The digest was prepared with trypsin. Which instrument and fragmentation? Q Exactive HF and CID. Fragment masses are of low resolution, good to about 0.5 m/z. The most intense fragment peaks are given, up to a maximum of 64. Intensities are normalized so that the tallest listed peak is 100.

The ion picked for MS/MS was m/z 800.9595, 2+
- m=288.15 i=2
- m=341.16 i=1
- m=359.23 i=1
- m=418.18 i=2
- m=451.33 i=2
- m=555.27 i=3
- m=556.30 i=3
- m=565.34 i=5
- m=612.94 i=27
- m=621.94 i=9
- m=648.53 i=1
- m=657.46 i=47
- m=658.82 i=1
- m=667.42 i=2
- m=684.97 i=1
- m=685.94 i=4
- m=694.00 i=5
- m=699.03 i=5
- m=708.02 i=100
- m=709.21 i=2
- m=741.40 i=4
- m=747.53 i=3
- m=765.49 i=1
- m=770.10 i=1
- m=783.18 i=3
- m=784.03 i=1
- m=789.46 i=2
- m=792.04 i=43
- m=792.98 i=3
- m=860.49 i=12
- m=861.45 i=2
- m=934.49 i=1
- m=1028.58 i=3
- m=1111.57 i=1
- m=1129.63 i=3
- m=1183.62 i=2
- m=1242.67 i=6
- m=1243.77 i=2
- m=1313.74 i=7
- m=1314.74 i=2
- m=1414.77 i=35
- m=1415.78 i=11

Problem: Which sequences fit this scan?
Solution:
  [TMTpro]-IIEEAPATIATPA (confidence 0.99)

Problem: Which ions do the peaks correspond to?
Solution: 792.04 prec-18^2+ | 1414.77 b11 | 860.49 b5 | 1415.78 b11 13C | 1313.74 b10 | 1242.67 b9 | 741.40 y8 | 1129.63 b8 | 555.27 y6-18 | 1028.58 b7 | 288.15 y3 | 1314.74 b10 13C | 1243.77 b9 13C | 861.45 b5 13C | 789.46 b4 | 359.23 y4 | 1111.57 b8-18